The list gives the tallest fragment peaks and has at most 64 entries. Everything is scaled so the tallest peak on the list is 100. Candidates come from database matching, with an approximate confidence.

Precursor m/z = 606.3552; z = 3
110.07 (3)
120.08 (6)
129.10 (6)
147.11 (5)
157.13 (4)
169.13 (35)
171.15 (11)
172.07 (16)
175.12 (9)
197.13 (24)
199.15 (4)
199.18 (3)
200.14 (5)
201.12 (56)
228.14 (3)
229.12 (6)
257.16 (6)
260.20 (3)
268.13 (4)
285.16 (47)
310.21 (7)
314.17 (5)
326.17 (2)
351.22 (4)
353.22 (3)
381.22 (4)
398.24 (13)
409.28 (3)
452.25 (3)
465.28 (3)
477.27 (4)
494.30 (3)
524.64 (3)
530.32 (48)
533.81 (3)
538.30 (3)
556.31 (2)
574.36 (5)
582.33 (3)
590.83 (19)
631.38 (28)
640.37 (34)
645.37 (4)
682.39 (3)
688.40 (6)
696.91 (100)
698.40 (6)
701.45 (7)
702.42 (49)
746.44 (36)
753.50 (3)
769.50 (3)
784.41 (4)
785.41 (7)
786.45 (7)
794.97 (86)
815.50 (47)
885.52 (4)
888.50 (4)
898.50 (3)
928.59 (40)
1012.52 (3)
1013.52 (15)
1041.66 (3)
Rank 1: DIPVLVNIHDVTLGRR - 0.99
Modifications: none
Elemental formula: C80H137N25O23
Calculated monoisotopic mass: 1816.0319 Da
Mass error: +6.5 ppm
Share of listed intensity explained: 57%
Bond coverage: 9 of 15
Precursor neutral mass: 1816.044 Da
Peak assignments: y1 +R 175.12, y6 701.45, y6 2+ 351.22, y8 2+ +HD 477.27, y9 2+ +I 533.81, y10 2+ +N 590.83, y11 2+ +V 640.37, y12 2+ +L 696.91, y13 2+ +V 746.44, y14 2+ +P 794.97, y14 3+ 530.32, b2 +DI 229.12, b3 +P 326.17, y12-NH3 2+ 688.40, y14-NH3 2+ 786.45, a2 201.12, PV-CO internal 169.13, PV internal 197.13, NI-CO internal 200.14, NI internal 228.14, IPV internal 310.21, PVLV internal 409.28, Imm-H 110.07
Likely co-fragmented peptide: NGLLLAGGGSLLK (2+, m/z 606.87): y1 147.11, b2 172.07, y2 260.20, b3 285.16, b4 398.24, y6 574.36, y7 631.38, y8 702.42, y9 815.50, y10 928.59

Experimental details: The study's record names Nitratidesulfovibrio vulgaris str. Hildenborough and Methanococcus maripaludis S2. Sample conditions: material: whole cells; medium: CCMA medium, anaerobic, 37 °C; time: stationary phase. The protease used was trypsin. Instrument = Orbitrap Exploris 480; fragmentation = HCD.